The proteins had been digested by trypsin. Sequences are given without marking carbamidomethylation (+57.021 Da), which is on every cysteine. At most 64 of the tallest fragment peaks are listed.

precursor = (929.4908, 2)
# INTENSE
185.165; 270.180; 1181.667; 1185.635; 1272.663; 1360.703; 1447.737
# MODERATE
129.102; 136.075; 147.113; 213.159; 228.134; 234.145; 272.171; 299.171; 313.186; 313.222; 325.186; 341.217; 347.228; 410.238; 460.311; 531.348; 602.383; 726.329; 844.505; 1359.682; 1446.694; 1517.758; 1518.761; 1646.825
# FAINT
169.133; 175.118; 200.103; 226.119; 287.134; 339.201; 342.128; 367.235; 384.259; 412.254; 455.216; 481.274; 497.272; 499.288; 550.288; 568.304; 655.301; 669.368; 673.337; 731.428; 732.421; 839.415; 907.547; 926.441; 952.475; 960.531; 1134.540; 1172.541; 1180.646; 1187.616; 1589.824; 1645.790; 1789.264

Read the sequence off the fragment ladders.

Taking the precursor at m/z 929.4908 with its charge of 2+, we get a neutral mass of 1856.967 Da.

Reading from the C-terminal end, the y series starts at water plus a proton (19.018):
y1 147.113: +128.095 = K
y2 234.145: +87.032 = S
y3 347.228: +113.083 = L/I
y4 460.311: +113.083 = L/I
y5 531.348: +71.037 = A
y6 602.383: +71.035 = A
y7 731.428: +129.045 = E
y8 844.505: +113.077 = L/I
y(n) 1185.635: +341.130 = a gap, left open
y(n) 1272.663: +87.028 = S
y(n) 1359.682: +87.019 = S
y(n) 1517.758: +158.076 = perhaps A + S, or G + T (order unknown)
Gap from the last y ion to MH+: 340.22 = a gap, left open

b ions in order from the N-terminus, measured from a proton (1.007):
b2 213.159: +212.152 = perhaps L/I + V (order unknown)
b3 270.180: +57.021 = G
b4 341.217: +71.037 = A
b5 412.254: +71.037 = A
b6 499.288: +87.034 = S

From these steps alone: <gap 212.152>GAASSS<gap 341.130>LEAALLSK. L stands for leucine or isoleucine, which have the same mass.

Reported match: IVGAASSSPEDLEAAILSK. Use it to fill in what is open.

212.152: IV, 212.152 by calculation
341.130: PED, 341.122 by calculation
Its calculated mass is 1856.973 Da, and the precursor gives 1856.967.

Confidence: 0.99
Annotation:
| m/z | ion |
|---|---|
| 129.102 | y1-H2O |
| 147.113 | y1 |
| 185.165 | a2 |
| 200.103 | internal GAA |
| 213.159 | b2 |
| 228.134 | internal VGA |
| 234.145 | y2 |
| 270.180 | b3 |
| 287.134 | internal GAAS |
| 299.171 | internal VGAA |
| 313.222 | a4 |
| 341.217 | b4 |
| 342.128 | internal PED |
| 347.228 | y3 |
| 384.259 | a5 |
| 412.254 | b5 |
| 455.216 | internal PEDL |
| 460.311 | y4 |
| 481.274 | b6-H2O |
| 499.288 | b6 |
| 531.348 | y5 |
| 568.304 | b7-H2O |
| 602.383 | y6 |
| 731.428 | y7 |
| 844.505 | y8 |
| 1185.635 | y11 |
| 1272.663 | y12 |
| 1359.682 | y13 |
| 1517.758 | y15 |
| 1518.761 | y15 13C |